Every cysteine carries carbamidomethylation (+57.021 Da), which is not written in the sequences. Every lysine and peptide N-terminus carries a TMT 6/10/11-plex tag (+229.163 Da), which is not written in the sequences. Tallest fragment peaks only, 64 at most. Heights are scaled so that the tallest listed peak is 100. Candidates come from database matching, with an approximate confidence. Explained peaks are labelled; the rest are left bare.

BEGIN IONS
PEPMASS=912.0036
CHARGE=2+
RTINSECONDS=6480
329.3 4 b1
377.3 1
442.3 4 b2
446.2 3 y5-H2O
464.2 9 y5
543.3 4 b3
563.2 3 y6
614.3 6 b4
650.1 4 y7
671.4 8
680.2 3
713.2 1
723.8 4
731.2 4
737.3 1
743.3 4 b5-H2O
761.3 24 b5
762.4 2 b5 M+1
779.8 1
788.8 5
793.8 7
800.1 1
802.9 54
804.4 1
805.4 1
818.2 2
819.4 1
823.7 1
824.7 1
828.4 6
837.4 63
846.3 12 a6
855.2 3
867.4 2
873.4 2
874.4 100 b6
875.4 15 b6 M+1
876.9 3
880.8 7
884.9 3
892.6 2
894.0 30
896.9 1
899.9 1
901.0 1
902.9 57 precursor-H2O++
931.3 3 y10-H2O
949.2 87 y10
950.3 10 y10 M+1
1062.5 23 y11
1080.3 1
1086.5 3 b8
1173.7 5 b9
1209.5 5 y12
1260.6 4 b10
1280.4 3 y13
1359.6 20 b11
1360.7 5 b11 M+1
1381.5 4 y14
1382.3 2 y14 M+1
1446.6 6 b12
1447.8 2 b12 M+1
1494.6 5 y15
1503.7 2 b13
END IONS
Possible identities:
- VLTAFLPDSSVSGTSL [99%]
Modified residues: only the fixed ones | Chemical formula: C79[13C]4H136N17[15N]O27 | Error: -0.0 ppm | Matched intensity: 66% | Order not fixed by the main ion series: P7-D8, T14-L16

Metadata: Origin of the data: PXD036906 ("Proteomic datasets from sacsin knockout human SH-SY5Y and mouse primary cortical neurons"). Taxon: Mus musculus. Enzymatic digestion was performed using trypsin. Which fragmentation method? CID. MS2 resolution: low (0.5 m/z tolerance).